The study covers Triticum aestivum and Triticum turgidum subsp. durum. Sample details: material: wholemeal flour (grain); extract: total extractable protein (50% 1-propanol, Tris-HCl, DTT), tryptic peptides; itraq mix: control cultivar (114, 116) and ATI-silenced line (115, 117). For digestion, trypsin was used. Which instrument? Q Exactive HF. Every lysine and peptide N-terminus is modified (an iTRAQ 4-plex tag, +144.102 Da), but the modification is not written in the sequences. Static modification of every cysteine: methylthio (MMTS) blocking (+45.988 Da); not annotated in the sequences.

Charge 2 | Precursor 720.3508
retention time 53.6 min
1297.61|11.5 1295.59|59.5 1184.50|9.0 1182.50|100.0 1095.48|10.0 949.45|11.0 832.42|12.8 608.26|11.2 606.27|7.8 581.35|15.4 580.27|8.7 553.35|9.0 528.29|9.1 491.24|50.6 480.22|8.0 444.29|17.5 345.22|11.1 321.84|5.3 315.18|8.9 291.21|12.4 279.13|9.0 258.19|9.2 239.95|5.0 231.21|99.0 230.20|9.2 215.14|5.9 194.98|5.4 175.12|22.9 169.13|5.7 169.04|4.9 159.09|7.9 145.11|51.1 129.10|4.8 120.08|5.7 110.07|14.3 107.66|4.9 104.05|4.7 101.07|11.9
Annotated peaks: y1 +R = 175.12; y4 +MNA = 491.24; y5 +D = 606.27; y7 +II = 832.42; y9 +NC = 1095.48; y10 +S = 1182.50; b1 +I = 258.19; b2 +S = 345.22; b4 +NC = 608.26; b7 +IID = 949.45; a1 = 230.20; a4 = 580.27; Imm-M = 104.05; tag ion = 145.11
Peptide call: ISNCIIDMNAR
Assignment confidence: secure, 99%
Mods: only the fixed ones | Elemental formula: C55[13C]3H102N17[15N]O18S3 | Precursor error: +1.2 ppm | Intensity explained: 48% | Bonds covered: 6 of 10 | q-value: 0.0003 | Measured neutral mass: 1438.687 Da